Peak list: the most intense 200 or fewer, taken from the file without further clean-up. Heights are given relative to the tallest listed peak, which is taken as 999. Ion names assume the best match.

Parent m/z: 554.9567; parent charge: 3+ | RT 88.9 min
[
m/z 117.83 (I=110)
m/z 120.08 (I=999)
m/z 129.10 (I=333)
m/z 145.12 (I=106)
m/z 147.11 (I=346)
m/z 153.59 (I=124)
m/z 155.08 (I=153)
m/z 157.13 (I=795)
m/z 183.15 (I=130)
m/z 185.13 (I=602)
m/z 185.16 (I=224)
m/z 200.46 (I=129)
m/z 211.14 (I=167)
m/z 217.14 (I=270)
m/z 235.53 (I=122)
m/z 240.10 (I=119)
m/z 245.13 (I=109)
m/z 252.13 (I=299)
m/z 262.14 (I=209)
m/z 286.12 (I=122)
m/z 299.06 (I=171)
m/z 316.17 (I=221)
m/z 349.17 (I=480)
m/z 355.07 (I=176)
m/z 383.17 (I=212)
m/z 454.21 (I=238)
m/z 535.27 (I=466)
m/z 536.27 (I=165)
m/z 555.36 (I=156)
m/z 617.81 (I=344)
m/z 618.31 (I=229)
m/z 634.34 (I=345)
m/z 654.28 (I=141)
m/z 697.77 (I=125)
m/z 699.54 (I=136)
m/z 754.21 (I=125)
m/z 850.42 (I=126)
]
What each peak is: Imm-F at 120.08 | a2 at 157.13 | b2 at 185.13 | y3 at 349.17 | y5 at 535.27 | y1 at 147.11 | y6 at 634.34 | y12²⁺ at 617.81 | y1-H2O at 129.10 | PPG internal at 252.13 | LM-CO internal at 217.14 | PPGMA internal at 454.21 | y12²⁺ isotope at 618.31 | b3 at 316.17 | PPGM internal at 383.17 | y2 at 262.14 | LP internal at 211.14 | y5 isotope at 536.27 | PG internal at 155.08 | LP-CO internal at 183.15 | LM internal at 245.13
Proposed sequence: ALMLPPGMAFVSVSDK
P(correct): 0.99
Also possible: none
Modifications: none; Elemental formula: C75H123N17O21S2; Backbone bonds with an ion: 8 of 15; Source protein: Serine-glyoxylate transaminase (sgaA, A0A0K2GGS4); Protein positions: 192-207; Protein's organism: Nitrospira moscoviensis; Residues the ladder does not order: A1-L2, P5-F10, S12-V13

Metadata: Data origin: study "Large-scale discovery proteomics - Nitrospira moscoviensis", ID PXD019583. Species sampled: Nitrospira moscoviensis. Experimental condition: run type: fraction series; strain: M-1; genome: NZ_CP011801.1; material: cells; medium: NOB mineral salts medium with nitrite; setting: membrane bioreactor, steady state; extract: soluble protein fraction, high pH reversed-phase fractionated; fraction: high pH fraction 8. Proteolysis: trypsin. Data acquired on Q Exactive.